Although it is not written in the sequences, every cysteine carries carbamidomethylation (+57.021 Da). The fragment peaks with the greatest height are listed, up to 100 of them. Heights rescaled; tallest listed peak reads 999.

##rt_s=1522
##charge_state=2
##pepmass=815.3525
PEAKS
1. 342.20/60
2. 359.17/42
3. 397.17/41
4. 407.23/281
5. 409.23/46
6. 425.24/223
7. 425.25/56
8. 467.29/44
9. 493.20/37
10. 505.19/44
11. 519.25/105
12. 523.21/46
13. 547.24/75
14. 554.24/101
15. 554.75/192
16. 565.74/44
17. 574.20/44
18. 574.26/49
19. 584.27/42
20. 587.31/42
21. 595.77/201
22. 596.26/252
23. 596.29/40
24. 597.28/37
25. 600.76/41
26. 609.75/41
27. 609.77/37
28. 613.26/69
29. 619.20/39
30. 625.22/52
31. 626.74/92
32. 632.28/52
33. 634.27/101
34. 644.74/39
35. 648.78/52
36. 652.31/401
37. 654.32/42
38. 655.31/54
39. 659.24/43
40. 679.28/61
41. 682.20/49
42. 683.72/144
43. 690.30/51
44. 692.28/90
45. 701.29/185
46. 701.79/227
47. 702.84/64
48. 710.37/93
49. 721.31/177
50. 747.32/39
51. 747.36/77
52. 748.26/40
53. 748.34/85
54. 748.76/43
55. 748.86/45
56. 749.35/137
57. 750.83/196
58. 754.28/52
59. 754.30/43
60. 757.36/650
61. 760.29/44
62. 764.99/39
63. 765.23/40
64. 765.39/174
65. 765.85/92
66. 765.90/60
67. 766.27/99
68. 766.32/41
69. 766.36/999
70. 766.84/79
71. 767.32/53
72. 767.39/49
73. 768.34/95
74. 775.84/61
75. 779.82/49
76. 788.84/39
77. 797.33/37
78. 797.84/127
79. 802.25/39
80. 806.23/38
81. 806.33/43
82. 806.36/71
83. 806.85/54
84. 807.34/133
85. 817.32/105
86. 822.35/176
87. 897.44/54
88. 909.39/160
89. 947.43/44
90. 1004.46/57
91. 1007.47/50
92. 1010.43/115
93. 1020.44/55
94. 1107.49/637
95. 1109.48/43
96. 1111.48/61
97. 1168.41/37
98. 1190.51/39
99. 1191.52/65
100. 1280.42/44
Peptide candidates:
- EVLT(+79.97)PTSTSDNETR - firm
Modifications: phosphorylation on T4 | Elemental formula: C62H105N18O31P | Calculated monoisotopic mass: 1628.6931 Da | Share of listed intensity explained: 48% | Bonds covered: 10 of 13 | From protein: Ubiquitin carboxyl-terminal hydrolase 34 (USP34, Q70CQ2) | Residues: 3378-3391 | Taxon: Homo sapiens | Residues whose order the peaks leave open: N11-R14
Fragment assignments:
  342.20 b3
  425.24 b4-H3PO4
  493.20 LT(+79.97)PT internal
  505.19 b4-H2O
  519.25 y4
  523.21 b4
  554.24 y10++
  595.77 y11-H3PO4++
  596.26 y11-H3PO4++ 13C
  634.27 y5
  644.74 y11++
  652.31 y12-H3PO4++
  692.28 y12-H2O++
  701.29 y12++
  701.79 y12++ 13C
  710.37 b7-H3PO4
  721.31 b6
  750.83 y13++
  766.36 parent-H3PO4++
  806.36 parent-H2O++
  806.85 parent-NH3++
  822.35 y7
  909.39 b8
  1010.43 y9
  1107.49 y10
  1190.51 y11-H3PO4

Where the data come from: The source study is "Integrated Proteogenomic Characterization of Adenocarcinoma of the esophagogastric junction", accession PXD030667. The sample was taken from Homo sapiens. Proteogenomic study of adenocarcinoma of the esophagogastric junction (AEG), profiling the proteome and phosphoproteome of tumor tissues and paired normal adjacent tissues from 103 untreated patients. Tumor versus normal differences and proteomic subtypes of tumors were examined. Digest: trypsin. Instrument for these spectra: autoflex.